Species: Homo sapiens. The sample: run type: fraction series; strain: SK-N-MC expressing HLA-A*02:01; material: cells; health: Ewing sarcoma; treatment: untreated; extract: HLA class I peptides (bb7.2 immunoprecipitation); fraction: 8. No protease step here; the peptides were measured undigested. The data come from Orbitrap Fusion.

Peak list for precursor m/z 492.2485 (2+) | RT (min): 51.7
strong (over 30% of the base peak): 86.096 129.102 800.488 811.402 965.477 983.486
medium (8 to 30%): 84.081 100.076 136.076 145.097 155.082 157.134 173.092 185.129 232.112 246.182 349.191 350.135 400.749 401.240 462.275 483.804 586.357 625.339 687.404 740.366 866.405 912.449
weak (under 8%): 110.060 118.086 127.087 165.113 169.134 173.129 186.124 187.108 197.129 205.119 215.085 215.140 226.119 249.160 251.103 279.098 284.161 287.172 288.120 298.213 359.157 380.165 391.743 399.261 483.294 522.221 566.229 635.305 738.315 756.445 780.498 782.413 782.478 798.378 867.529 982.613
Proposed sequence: ATADYICKV
Reliability: confident, 99%
PTMs: none; Molecular formula: C43H70N10O14S; Explained intensity: 60%; Protein: ATP-citrate synthase (ACLY, P53396); Taxon: Homo sapiens
Annotation: 983.486 = precursor, 811.402 = y7, 86.096 = imm. L/I, 145.097 = a2, 173.092 = b2, 740.366 = y6, 136.076 = imm. Y, 866.405 = b8, 625.339 = y5, 349.191 = y3, 912.449 = y8, 100.076 = y1-H2O, 155.082 = b2-H2O, 232.112 = internal-CK, 462.275 = y4, 350.135 = internal-ADY, 84.081 = imm. K-NH3, 246.182 = y2, 118.086 = y1, 226.119 = b3-H2O, 251.103 = internal-DY-CO, 279.098 = internal-DY, 738.315 = b7, 288.120 = internal-TAD, 635.305 = b6, 359.157 = b4, 522.221 = b5, 380.165 = internal-YIC
Probably co-isolated: AILTGKPVSV (2+), giving 185.129 = b2, 205.119 = y2, 298.213 = b3, 399.261 = b4, 401.240 = y4, 586.357 = y6, 687.404 = y7, 780.498 = b8, 800.488 = y8, 867.529 = b9